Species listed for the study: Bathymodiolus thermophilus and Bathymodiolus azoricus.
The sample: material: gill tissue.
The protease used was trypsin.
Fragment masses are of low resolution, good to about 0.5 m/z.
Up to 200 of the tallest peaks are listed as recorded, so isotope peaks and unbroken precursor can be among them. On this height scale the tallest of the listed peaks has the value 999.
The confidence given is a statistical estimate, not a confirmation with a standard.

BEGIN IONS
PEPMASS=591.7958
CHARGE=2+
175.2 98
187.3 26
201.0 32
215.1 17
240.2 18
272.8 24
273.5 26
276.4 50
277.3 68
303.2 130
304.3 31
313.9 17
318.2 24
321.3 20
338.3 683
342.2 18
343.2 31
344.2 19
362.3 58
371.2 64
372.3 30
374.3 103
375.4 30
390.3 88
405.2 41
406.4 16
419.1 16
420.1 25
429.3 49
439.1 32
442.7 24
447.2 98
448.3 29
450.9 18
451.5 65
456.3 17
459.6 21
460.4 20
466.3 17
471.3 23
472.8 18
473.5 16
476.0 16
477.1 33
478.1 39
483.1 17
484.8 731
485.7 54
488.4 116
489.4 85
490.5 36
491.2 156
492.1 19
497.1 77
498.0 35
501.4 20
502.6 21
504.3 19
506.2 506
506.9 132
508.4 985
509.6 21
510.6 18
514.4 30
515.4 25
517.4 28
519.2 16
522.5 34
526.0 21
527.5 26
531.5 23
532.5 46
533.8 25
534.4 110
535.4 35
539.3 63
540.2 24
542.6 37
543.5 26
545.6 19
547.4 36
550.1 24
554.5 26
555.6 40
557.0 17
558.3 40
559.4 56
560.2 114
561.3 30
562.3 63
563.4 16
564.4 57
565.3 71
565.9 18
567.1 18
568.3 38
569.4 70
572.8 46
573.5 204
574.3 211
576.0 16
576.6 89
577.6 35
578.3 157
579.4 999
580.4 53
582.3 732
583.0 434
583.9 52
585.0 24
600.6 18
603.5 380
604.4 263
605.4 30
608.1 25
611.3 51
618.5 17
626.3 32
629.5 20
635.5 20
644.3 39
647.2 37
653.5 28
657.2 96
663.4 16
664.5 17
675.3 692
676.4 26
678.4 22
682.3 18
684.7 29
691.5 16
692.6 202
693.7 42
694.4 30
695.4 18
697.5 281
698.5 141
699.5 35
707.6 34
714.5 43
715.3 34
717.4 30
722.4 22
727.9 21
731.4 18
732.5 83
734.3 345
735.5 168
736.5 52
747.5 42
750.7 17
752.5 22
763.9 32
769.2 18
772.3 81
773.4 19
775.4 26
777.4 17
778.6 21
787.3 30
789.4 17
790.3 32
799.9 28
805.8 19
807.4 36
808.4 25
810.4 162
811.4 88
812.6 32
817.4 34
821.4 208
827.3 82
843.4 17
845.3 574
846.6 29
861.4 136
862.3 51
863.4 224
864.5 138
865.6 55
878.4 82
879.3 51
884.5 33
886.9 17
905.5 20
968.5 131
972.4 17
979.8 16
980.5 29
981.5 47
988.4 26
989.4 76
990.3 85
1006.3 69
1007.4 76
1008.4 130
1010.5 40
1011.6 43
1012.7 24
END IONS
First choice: DVM[Oxidation]EIAGIYR - very strong, 99%
Modifications: oxidation on M3
Formula: C51H83N13O17S
Calculated monoisotopic mass: 1181.5751 Da
Precursor error: +1.7 ppm
Cleavages seen: 9 of 9
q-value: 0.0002
Measured neutral mass: 1181.577 Da
Peak annotations: 175.2 [y1+ +R], 338.3 [y2+ +Y], 508.4 [y4+ +GI], 579.4 [y5+ +A], 692.6 [y6+ +I], 821.4 [y7+ +E], 968.5 [y8+ +M[Oxidation]], 484.8 [y8++], 534.4 [y9++ +V], 362.3 [b3+ +DVM[Oxidation]], 491.2 [b4+ +E], 675.3 [b6+ +IA], 732.5 [b7+ +G], 1008.4 [b9+ +IY], 321.3 [y2-NH3+], 583.0 [precursor-H2O++], 492.1 [b4+ 13C], 580.4 [y5+ 13C], 676.4 [b6+ 13C], 693.7 [y6+ 13C]